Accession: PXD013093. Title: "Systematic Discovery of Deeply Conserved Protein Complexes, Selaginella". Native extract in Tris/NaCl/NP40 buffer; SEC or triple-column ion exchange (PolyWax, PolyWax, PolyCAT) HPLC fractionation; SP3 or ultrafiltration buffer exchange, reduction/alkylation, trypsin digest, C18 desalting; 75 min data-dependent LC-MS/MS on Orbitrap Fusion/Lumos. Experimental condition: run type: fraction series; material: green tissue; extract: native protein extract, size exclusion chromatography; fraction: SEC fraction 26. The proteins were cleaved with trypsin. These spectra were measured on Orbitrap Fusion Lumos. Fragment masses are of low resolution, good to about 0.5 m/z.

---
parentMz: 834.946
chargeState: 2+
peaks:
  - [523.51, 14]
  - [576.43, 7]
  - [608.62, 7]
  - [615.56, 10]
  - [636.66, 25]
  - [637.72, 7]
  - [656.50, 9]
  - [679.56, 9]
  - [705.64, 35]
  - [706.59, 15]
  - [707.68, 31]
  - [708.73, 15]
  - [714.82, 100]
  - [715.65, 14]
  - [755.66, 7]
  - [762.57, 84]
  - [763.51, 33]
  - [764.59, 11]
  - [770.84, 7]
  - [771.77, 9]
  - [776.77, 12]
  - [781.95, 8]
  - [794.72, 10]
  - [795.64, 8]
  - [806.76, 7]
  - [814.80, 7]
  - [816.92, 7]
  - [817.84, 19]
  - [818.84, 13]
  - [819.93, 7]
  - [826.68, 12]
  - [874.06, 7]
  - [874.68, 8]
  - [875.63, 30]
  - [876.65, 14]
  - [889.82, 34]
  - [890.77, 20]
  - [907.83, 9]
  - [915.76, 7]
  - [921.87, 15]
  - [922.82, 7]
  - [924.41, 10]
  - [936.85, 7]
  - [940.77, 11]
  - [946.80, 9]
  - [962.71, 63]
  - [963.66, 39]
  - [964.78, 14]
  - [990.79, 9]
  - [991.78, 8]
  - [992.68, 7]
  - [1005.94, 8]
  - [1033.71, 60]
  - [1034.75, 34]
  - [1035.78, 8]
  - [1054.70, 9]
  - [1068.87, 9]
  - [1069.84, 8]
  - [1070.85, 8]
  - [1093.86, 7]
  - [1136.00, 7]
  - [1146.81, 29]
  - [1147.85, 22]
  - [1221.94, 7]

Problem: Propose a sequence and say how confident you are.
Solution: AGLPALLASIGEQDADK - high

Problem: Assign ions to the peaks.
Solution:
y5 576.43
y6 705.64
y7 762.57
y8 875.63
y9 962.71
y10 1033.71
y11 1146.81
y14^2 714.82
b6 523.51
b7 636.66
b8 707.68
b9 794.72
b10 907.83
b12 1093.86
b13 1221.94
b9-18 776.77
b10-18 889.82
b11-18 946.80
a7 608.62
a11 936.85
b7 13C 637.72
y6 13C 706.59
b8 13C 708.73
y7 13C 763.51
y8 13C 876.65
b10-18 13C 890.77
y9 13C 963.66
y10 13C 1034.75
y11 13C 1147.85